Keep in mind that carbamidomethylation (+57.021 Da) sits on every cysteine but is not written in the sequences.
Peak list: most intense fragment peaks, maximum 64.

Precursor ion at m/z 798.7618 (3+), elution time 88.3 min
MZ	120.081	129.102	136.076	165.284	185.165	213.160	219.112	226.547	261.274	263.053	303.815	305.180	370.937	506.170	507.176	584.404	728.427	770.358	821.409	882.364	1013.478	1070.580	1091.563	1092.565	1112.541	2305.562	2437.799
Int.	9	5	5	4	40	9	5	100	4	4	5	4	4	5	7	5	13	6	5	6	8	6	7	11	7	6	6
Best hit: IVSGGTDTHLMLVDLNPLNVTGK
Conf.: tentative
Precursor neutral mass: 2393.264 Da
Explained peaks: 129.10 (y1-H2O) | 185.17 (a2) | 213.16 (b2) | 305.18 (y3) | 728.43 (y7) | 1070.58 (y10) | 1091.56 (y21 2+) | 1112.54 (b11)

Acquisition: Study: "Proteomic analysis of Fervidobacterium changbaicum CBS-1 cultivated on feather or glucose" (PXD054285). Organism of origin: Fervidobacterium changbaicum. Recorded for this sample: strain: CBS-1; genome: CP026721. The digestion used trypsin. The instrument was Orbitrap Exploris 480.